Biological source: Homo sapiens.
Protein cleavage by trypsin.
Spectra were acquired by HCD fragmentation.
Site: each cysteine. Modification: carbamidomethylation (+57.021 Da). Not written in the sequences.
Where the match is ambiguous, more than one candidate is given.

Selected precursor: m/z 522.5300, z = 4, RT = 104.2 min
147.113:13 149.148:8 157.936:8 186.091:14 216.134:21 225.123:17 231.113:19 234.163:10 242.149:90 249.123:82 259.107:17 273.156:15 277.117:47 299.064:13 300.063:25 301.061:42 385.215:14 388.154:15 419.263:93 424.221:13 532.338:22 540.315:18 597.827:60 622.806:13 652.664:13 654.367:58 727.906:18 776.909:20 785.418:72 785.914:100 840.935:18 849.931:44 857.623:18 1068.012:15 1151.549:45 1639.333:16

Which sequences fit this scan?
LQFEDFIDRVEYLGSKK
How sure: fairly confident
Alternative assignments: none in contention

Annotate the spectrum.
y13++ M+1: 785.914
y4: 419.263
b2: 242.149
int FE-CO: 249.123
y13++: 785.418
y10++: 597.827
y11++: 654.367
int FE: 277.117
y14++: 849.931
y5: 532.338
int SK: 216.134
y13-NH3++: 776.909
y12++: 727.906
y14-H2O++: 840.935
y9++: 540.315
b2-NH3: 225.123
int FE-H2O: 259.107
int GSK: 273.156
y1: 147.113

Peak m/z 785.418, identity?
Assignment for m/z 785.418: y13++, i.e. the last 13 residues (DFIDRVEYLGSKK), charge 2+.

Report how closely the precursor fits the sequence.
theoretical_mz=522.5257; error=+8.3 ppm.

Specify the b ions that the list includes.
b2.